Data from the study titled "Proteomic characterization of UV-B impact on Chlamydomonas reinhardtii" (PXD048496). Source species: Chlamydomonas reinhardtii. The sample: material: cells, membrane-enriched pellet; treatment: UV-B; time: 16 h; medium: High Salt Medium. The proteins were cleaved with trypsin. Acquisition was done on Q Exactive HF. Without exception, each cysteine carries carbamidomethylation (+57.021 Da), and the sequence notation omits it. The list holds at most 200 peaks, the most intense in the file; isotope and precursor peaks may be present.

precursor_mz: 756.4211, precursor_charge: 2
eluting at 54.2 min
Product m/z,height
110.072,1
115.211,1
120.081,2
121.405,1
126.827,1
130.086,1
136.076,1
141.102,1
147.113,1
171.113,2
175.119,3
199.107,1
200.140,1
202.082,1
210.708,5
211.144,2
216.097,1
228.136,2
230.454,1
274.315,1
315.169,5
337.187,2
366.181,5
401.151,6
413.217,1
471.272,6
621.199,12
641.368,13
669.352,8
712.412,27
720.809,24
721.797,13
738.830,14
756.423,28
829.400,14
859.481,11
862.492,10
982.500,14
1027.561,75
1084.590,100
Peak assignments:
175.12 → y_1
471.27 → y_5
641.37 → y_7
712.41 → y_8
859.48 → y_9
1027.56 → y_11
1084.59 → y_12
315.17 → b_4
756.42 → precursor++
171.11 → internal GL
202.08 → internal SGG
228.14 → internal GGL
120.08 → immonium F
Sequences that fit:
  ISGGLGPAFAGLGPAAR [high]
Modified residues: none
Calculated mass: 1510.8256 Da
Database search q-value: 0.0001
Protein match: PBP domain-containing protein (CHLRE_15g635067v5, A0A2K3CWD5)
Location: 663-679
Taxon: Chlamydomonas reinhardtii